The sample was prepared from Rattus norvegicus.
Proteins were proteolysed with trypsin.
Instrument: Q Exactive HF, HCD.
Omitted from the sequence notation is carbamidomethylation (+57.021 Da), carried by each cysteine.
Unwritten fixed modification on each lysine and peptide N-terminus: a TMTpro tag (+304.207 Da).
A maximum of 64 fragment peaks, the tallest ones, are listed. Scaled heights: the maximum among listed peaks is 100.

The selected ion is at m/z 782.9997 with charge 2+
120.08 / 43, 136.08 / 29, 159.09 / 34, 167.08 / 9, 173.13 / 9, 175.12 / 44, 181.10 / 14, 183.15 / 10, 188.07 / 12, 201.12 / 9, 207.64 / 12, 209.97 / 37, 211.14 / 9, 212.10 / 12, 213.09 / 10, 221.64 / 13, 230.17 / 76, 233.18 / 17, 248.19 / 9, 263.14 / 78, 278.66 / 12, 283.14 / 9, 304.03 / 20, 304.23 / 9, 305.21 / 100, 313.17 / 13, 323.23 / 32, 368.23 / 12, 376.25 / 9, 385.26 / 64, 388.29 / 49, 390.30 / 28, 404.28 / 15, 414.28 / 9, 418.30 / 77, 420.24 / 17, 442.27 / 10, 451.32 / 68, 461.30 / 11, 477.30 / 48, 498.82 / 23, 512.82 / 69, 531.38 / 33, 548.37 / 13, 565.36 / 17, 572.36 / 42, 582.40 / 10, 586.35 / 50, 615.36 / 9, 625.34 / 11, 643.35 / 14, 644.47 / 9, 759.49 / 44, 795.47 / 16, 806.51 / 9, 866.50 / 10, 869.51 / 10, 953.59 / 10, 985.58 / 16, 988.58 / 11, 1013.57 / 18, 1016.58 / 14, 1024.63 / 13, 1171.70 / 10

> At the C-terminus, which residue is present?
It is lysine (K).

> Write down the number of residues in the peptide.
8 residues.

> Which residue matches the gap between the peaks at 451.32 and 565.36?
A residue mass of 114.04, that of asparagine (N), matches the observed gap of 114.04.

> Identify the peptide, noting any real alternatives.
LILDIQNK
Confidence: 99%

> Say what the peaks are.
305.21: tag ion, 390.30: a_1, 418.30: b_1, 451.32: y_1, 531.38: b_2, 565.36: y_2, 644.47: b_3, 759.49: b_4, 806.51: y_4

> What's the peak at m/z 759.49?
The ion b_4 accounts for m/z 759.49: the first 4 residues (LILD), charge 1+.

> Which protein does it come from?
Apolipoprotein B-100 (Apob, Q7TMA5), residues 1080 to 1087.

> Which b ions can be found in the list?
b1, b2, b3 and b4.

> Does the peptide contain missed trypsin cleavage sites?
There are none.